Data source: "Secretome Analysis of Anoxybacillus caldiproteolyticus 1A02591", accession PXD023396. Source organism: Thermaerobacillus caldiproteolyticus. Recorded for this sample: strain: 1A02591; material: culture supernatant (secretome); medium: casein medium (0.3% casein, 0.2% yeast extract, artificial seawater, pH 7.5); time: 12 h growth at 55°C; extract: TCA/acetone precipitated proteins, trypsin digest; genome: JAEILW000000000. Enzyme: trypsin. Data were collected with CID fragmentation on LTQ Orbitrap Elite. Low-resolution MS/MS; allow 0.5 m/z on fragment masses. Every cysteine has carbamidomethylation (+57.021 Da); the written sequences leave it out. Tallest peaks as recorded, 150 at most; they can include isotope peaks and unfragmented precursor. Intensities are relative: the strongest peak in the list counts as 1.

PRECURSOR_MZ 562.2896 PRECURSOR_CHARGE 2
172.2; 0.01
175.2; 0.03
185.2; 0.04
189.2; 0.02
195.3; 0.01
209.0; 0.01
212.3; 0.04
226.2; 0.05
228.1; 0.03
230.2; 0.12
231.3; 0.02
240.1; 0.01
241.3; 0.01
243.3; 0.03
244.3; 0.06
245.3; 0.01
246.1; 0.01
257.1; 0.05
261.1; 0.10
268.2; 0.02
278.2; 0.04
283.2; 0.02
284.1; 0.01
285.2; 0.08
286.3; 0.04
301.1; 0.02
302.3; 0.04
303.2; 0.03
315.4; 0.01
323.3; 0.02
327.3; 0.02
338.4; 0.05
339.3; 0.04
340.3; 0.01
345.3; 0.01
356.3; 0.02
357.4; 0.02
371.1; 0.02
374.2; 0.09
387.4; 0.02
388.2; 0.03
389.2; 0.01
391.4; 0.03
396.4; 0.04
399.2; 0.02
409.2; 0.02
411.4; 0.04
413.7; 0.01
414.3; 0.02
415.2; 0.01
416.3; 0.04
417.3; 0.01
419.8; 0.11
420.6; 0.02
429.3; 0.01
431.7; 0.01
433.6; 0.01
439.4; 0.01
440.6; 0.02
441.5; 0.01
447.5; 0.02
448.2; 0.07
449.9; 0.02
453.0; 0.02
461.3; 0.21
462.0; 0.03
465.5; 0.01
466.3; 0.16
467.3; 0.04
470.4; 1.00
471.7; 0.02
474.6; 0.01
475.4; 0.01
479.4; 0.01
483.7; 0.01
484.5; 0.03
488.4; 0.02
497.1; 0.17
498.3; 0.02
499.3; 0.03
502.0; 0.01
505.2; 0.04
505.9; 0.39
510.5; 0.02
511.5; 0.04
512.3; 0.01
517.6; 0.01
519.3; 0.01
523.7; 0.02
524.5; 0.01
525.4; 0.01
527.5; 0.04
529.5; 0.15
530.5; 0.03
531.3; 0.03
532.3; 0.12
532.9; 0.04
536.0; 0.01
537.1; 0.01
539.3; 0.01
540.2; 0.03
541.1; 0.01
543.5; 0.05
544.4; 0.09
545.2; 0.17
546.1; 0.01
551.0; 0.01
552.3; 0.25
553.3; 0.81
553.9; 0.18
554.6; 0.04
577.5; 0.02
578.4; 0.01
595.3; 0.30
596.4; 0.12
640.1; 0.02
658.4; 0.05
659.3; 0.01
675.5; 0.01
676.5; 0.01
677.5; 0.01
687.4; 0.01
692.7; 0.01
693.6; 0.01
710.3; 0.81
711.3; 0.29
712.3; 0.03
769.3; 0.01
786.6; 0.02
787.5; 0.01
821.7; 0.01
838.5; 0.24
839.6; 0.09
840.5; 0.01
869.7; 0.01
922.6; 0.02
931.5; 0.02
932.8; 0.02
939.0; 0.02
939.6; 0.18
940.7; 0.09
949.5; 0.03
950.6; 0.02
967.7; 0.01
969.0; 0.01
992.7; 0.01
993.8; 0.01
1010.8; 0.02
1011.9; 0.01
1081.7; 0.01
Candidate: LATKDEQYR
Reliability: almost certain
Modified residues: none
Molecular formula: C48H78N14O17
Error: -2.0 ppm
Share of listed intensity explained: 59%
Bonds covered: 8 of 8
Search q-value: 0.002
Protein match: Uncharacterized protein (HNR31_000667, A0A7V9Z4S7)
Residues the ladder does not order: none
Peaks accounted for: 470.4 = y(7)^2, 553.3 = precursor-H2O^2, 710.3 = y(5), 505.9 = y(8)^2, 595.3 = y(4), 711.3 = y(5) isotope, 838.5 = y(6), 461.3 = y(7)-H2O^2, 939.6 = y(7), 466.3 = y(3), 529.5 = b(5), 596.4 = y(4) isotope, 419.8 = y(6)^2, 940.7 = y(7) isotope, 839.6 = y(6) isotope, 448.2 = y(3)-H2O, 658.4 = b(6), 338.4 = y(2), 185.2 = b(2), 467.3 = y(3) isotope, 396.4 = b(4)-H2O, 175.2 = y(1), 530.5 = b(5) isotope, 949.5 = b(8), 659.3 = b(6) isotope